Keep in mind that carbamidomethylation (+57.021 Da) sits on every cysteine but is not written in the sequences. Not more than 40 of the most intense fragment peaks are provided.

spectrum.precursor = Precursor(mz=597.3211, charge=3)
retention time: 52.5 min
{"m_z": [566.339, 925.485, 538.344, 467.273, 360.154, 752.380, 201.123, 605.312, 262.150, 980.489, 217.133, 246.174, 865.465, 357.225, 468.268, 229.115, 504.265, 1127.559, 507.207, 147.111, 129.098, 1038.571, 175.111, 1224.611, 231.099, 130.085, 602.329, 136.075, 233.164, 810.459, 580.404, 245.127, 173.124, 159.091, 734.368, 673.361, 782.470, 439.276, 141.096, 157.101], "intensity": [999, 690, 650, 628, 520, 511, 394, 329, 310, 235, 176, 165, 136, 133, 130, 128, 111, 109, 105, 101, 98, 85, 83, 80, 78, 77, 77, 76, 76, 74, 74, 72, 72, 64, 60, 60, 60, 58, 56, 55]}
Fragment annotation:
y1: 147.111
y4: 504.265
y5: 605.312
y6: 752.380
y7: 865.465
y8: 980.489
y9: 1127.559
y10: 1224.611
b4: 467.273
b5: 566.339
b7: 810.459
b8: 925.485
b9: 1038.571
y1-NH3: 130.085
y6-H2O: 734.368
a4: 439.276
a5: 538.344
a7: 782.470
internal-DI-CO: 201.123
internal-PF-CO: 217.133
internal-DI: 229.115
internal-PF: 245.127
internal-PFD: 360.154
internal-FTEE: 507.207
Assignment: RPVNVPFDIFTEEVK
Confidence in the match: firm, 99%
Mods: none
Molecular formula: C83H128N20O24
Mass error: +0.2 ppm
Matched intensity: 80%
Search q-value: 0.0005

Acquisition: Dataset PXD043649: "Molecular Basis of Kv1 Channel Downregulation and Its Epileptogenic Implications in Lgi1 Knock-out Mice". Derived from Mus musculus. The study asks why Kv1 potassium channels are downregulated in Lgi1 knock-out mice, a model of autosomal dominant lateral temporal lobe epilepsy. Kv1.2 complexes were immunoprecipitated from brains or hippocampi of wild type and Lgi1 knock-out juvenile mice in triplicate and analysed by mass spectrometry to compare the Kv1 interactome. Conditions of this sample: extract: anti-Kv1.2 immunoprecipitate (CHAPS-solubilised). Proteins were digested with trypsin. Spectra were acquired on Q Exactive.